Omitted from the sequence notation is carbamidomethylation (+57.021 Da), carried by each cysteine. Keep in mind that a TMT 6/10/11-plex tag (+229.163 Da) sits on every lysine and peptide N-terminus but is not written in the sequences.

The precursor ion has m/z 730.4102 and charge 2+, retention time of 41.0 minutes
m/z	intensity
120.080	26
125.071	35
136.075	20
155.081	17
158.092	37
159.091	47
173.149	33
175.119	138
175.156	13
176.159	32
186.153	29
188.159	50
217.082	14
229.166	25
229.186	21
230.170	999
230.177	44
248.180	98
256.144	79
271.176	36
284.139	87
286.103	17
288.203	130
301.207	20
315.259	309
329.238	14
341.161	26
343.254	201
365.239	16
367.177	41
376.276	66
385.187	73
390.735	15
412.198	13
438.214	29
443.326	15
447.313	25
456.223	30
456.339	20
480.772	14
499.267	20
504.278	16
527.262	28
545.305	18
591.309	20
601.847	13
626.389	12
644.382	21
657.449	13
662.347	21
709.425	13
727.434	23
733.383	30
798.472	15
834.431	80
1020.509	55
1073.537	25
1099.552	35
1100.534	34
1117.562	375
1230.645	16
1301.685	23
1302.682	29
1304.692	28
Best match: IPWTAASSELR (almost certain)
Mods: only the fixed ones; Theoretical neutral mass: 1458.8034 Da; Intensity explained: 76%; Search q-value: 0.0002; Observed mass: 1458.806 Da
Assignments: [(158.09, "y1-NH3+"), (159.09, "W immonium"), (175.12, "y1+"), (217.08, "int SE"), (230.17, "cleaved tag"), (256.14, "int PW-CO"), (271.18, "y2-NH3+"), (284.14, "int PW"), (288.20, "y2+"), (315.26, "a1+"), (343.25, "b1+"), (367.18, "int PWT-H2O"), (385.19, "int PWT"), (456.22, "int PWTA"), (504.28, "y4+"), (527.26, "int PWTAA"), (591.31, "y5+"), (626.39, "b3+"), (662.35, "y6+"), (709.43, "b4-H2O+"), (727.43, "b4+"), (733.38, "y7+"), (798.47, "b5+"), (834.43, "y8+"), (1020.51, "y9+"), (1099.55, "y10-H2O+"), (1100.53, "y10-NH3+"), (1117.56, "y10+")]

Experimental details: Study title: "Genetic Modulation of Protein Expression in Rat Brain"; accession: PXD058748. organism=Rattus norvegicus. Sample details: material: whole brain. The enzyme used for digestion was trypsin. Run on Orbitrap Fusion, fragmented with HCD.